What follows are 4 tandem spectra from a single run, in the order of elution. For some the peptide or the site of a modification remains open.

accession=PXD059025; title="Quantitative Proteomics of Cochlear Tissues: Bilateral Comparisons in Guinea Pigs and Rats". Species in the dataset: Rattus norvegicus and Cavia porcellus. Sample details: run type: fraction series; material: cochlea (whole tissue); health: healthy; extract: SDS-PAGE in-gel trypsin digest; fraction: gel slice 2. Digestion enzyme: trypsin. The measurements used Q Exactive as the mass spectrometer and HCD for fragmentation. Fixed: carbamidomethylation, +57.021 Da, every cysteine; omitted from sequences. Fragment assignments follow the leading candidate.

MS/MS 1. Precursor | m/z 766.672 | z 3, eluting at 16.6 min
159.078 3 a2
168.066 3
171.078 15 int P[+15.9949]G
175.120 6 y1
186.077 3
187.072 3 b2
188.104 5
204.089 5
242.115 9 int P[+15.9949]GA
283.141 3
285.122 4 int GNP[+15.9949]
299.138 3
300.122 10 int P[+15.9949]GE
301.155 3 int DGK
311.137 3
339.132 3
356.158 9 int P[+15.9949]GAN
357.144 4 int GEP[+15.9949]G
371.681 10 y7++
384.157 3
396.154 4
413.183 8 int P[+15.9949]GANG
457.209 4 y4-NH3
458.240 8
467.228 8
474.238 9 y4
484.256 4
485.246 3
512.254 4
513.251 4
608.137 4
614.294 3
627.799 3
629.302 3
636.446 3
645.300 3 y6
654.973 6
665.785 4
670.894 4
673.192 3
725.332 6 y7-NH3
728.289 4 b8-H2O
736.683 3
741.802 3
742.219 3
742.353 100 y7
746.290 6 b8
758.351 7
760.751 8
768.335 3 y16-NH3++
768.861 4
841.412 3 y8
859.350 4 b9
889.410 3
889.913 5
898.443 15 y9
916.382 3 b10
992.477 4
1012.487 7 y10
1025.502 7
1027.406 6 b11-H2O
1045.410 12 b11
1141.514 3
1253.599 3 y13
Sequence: GEDGKDGSP[+15.9949]GEP[+15.9949]GANGVPGNP[+15.9949]GER - tentative, 55%; or GEDGKDGSP[+15.9949]GEP[+15.9949]GANGVP[+15.9949]GNPGER - doubtful, 15%

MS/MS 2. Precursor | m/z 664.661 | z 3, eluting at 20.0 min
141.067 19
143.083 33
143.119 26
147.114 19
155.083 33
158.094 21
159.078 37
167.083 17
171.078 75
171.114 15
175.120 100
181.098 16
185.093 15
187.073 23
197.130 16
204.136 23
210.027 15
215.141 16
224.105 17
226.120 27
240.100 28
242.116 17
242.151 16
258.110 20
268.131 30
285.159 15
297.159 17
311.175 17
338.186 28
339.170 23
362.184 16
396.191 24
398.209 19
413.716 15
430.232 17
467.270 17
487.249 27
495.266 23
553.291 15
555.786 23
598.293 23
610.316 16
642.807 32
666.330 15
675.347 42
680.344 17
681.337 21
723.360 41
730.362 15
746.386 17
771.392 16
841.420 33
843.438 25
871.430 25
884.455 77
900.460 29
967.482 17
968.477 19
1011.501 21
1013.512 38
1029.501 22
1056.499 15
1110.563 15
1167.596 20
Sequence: no confident match

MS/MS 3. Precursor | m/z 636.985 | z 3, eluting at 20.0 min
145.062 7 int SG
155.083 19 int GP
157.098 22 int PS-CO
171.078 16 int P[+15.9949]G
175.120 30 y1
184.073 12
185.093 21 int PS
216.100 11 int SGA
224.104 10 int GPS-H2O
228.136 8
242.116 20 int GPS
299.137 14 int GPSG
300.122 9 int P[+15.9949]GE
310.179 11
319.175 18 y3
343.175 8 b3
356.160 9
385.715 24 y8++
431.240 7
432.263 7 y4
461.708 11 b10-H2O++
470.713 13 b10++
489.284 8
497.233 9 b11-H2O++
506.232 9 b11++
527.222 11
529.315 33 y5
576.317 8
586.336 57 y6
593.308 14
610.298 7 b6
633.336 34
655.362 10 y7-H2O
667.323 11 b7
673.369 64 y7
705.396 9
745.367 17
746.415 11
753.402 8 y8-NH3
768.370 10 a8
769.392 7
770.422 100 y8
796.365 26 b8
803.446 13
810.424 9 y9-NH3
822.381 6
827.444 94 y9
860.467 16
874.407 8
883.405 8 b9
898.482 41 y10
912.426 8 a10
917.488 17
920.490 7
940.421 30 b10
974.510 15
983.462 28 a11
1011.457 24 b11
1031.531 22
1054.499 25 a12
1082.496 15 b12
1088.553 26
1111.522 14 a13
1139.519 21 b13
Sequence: GERGPP[+15.9949]GESGAAGPSGPIGSR - leaning, 70%

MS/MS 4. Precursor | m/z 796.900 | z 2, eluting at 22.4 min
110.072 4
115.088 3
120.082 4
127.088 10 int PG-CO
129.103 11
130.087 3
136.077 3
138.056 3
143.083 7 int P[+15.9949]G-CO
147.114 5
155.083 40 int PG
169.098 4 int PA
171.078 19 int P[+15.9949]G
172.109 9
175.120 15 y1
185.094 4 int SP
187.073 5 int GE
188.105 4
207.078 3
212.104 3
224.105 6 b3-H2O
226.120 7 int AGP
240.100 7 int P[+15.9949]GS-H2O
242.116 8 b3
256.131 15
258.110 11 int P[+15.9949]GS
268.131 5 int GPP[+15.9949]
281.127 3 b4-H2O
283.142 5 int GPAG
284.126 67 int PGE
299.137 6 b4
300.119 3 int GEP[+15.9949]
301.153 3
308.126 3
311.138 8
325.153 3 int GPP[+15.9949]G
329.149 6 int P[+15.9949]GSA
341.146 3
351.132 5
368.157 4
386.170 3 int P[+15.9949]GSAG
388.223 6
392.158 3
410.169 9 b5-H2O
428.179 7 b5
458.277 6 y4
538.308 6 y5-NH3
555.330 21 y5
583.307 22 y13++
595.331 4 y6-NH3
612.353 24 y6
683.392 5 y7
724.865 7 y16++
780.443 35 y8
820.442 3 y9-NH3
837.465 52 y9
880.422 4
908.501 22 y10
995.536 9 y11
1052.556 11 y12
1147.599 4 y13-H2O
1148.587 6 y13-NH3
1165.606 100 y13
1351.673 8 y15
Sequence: GSPGEP[+15.9949]GSAGPAGPP[+15.9949]GLR - leaning, 75%